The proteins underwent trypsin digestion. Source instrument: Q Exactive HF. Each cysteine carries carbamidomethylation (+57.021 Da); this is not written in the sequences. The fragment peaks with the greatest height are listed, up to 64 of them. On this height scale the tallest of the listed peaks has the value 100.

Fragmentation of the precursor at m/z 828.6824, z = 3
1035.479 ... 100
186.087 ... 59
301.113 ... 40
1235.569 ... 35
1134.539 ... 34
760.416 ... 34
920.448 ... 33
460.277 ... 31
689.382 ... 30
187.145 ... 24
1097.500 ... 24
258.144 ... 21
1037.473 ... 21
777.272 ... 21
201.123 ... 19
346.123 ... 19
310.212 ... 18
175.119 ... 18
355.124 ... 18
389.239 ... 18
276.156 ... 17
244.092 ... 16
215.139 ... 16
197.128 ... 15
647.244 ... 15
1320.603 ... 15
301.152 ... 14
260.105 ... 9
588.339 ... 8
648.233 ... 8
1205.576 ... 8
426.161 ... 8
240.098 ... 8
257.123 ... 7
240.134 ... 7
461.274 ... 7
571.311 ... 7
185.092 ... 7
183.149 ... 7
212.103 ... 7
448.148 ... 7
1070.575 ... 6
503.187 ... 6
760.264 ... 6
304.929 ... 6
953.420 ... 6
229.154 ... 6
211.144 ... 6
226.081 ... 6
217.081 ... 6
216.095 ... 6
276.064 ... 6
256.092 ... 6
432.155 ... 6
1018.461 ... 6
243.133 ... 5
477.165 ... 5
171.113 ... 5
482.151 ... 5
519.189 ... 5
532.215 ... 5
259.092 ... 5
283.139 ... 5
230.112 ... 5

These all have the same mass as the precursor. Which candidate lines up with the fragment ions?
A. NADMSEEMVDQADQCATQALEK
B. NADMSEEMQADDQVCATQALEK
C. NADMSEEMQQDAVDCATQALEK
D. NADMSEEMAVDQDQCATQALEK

Option C.

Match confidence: very high
Fragment matches: int. AV at 171.113, b2 at 186.087, int. TQ-H2O at 212.103, int. LE-CO at 215.139, int. SE at 217.081, int. TQ at 230.112, int. LE at 243.133, int. QD at 244.092, int. QQ at 257.123, y2-H2O at 258.144, int. EE at 259.092, int. MQ at 260.105, int. DC at 276.064, y2 at 276.156, int. ATQ-H2O at 283.139, b3 at 301.113, int. ATQ at 301.152, int. SEE at 346.123, y3 at 389.239, b4 at 432.155, int. DCAT at 448.148, y4 at 460.277, int. MSEE at 477.165, b5 at 519.189, y5-NH3 at 571.311, y5 at 588.339, b6 at 648.233, y6 at 689.382, y7 at 760.416, b7 at 777.272, y8 at 920.448, y9-NH3 at 1018.461, y9 at 1035.479, y10 at 1134.539, y11 at 1205.576, y12 at 1320.603